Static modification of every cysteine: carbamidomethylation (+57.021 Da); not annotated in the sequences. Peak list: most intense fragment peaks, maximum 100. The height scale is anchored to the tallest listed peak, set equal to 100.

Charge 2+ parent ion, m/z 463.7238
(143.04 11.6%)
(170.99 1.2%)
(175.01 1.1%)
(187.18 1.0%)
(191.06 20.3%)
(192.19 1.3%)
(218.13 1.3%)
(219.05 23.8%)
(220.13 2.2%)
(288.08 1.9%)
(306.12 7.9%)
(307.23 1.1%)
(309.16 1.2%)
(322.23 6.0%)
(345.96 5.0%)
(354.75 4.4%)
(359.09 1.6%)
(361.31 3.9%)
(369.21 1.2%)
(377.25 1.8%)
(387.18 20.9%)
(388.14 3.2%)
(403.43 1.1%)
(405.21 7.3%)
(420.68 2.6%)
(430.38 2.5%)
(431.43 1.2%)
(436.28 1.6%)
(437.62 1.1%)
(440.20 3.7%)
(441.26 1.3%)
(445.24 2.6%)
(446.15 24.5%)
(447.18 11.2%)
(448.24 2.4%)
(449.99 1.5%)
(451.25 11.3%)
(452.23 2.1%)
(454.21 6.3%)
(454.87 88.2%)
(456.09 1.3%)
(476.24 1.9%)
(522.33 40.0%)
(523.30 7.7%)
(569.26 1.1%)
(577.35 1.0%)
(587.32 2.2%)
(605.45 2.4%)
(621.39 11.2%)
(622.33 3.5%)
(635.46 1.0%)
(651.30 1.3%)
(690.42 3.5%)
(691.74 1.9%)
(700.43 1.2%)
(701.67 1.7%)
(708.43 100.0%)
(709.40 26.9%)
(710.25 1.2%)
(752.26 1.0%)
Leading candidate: SMSVAEFR
Conf.: 99%
Formula: C39H63N11O13S; Theoretical neutral mass: 925.4328 Da; Explained intensity: 77%; Cleavages seen: 5 of 7; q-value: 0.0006; Protein match: Isoleucine--tRNA ligase (ileS, A0A7V9Z528); Position in protein: 115-122; Measured neutral mass: 925.433 Da; Order not shown by the fragments: S1-M2, F7-R8
Peak identities:
191.06,a2
219.05,b2
306.12,b3
322.23,y2
354.75,y6++
387.18,b4-H2O
388.14,b4-H2O iso1
405.21,b4
451.25,y3
452.23,y3 iso1
454.87,precursor-H2O++
522.33,y4
523.30,y4 iso1
587.32,b6-H2O
621.39,y5
622.33,y5 iso1
690.42,y6-H2O
708.43,y6
709.40,y6 iso1

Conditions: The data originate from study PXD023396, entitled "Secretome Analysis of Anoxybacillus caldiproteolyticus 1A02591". Source species: Thermaerobacillus caldiproteolyticus. Proteins were subjected to digestion with trypsin. Mass spectrometer: LTQ Orbitrap Elite. Fragmentation method: CID. The fragment scans are low resolution (about ±0.5 m/z).